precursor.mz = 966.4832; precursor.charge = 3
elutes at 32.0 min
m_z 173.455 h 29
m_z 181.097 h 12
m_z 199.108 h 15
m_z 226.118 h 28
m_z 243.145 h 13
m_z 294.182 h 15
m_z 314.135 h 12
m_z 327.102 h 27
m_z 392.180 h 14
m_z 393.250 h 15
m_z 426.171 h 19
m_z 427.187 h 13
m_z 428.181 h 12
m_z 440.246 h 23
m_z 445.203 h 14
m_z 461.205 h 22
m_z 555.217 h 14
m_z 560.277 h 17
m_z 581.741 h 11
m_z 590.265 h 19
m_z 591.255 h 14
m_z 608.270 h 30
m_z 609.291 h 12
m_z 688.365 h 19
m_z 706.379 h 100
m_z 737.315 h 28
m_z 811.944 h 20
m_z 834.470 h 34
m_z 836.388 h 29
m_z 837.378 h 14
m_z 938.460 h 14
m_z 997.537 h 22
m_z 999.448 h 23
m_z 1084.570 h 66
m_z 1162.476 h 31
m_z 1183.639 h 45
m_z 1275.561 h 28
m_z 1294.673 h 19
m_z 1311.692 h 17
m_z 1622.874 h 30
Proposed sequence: DSNKYEVYM[Dioxidation]LPTLQVSYKPTDFVK
Estimated probability: 90%
Modified residues: dioxidation on M9; Chemical formula: C132H201N29O42S; Mass error: +2.5 ppm; Explained intensity: 83%; Backbone bonds with an ion: 14 of 23; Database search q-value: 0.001; Protein match: Major outer membrane protein (HMPREF0397_1003, D5RCR8); Order not shown by the fragments: D1-K4, P11-L13, P19-D21, F22-K24
Fragment assignments: 181.097 int. PT-H2O, 199.108 int. PT, 243.145 int. NK, 314.135 int. PTD, 327.102 int. YM[Dioxidation], 392.180 int. YEV, 393.250 y(3), 426.171 int. VYM[Dioxidation], 428.181 b(4)-NH3, 445.203 b(4), 461.205 int. PTDF, 555.217 int. EVYM[Dioxidation], 560.277 int. PTDFV, 581.741 b(9)(2+), 590.265 b(5)-H2O, 608.270 b(5), 688.365 y(6)-H2O, 706.379 y(6), 737.315 b(6), 811.944 y(14)(2+), 834.470 y(7), 836.388 b(7), 997.537 y(8), 999.448 b(8), 1084.570 y(9), 1162.476 b(9), 1183.639 y(10), 1275.561 b(10), 1294.673 y(11)-NH3, 1311.692 y(11), 1622.874 y(14)

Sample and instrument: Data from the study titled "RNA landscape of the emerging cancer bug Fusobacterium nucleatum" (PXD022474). The material is from Fusobacterium nucleatum subsp. nucleatum ATCC 23726. Sample details: strain: ATCC 23726. The digestion used trypsin. Mass spectrometer Orbitrap Fusion, fragmentation HCD.